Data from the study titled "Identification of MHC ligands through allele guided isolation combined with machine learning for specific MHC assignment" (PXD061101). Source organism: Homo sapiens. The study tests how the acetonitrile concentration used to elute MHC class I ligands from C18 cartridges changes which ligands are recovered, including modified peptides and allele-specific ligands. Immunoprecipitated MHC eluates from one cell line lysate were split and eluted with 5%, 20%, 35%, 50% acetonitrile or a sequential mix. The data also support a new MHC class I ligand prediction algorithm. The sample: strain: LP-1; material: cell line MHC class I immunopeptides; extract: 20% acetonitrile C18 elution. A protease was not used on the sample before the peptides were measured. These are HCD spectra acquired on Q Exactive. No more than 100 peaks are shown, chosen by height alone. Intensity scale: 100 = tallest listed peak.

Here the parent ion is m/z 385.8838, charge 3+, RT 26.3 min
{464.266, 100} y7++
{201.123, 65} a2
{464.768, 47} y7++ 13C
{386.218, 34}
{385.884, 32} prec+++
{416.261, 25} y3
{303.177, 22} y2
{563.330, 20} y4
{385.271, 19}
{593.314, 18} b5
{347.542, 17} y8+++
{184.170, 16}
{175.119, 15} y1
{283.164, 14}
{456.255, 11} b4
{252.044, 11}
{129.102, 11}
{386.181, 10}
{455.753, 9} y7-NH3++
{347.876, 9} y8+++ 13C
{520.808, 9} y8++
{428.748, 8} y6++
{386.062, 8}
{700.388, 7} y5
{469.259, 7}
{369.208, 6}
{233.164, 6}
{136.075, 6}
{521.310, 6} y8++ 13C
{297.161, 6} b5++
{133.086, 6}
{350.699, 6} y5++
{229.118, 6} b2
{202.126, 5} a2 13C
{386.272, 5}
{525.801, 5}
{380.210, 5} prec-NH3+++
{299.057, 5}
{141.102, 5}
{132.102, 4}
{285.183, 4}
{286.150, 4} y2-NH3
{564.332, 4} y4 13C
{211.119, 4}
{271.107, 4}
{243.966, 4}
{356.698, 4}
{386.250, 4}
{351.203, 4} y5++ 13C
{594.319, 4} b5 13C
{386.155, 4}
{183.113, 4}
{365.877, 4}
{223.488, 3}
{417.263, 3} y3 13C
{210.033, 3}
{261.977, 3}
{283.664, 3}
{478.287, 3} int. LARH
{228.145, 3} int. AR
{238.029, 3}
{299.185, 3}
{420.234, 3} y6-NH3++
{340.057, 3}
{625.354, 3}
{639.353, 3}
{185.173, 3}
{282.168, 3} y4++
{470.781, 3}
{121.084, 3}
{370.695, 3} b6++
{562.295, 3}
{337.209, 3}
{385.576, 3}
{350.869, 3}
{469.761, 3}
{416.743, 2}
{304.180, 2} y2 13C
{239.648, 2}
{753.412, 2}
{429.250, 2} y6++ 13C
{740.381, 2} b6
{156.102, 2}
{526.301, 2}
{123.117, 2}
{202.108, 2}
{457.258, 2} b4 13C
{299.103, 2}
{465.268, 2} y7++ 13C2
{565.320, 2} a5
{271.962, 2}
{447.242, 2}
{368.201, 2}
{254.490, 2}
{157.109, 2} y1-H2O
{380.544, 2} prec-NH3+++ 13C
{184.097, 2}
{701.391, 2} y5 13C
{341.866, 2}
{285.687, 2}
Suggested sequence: DLARHFIQR
Conf.: 99%
Formula: C51H82N18O13 | Monoisotopic mass: 1154.6309 Da | Protein match: Phospholipase D2 (PLD2, O14939) | Position in protein: 554-562 | Protein's organism: Homo sapiens | Residues the ladder does not order: none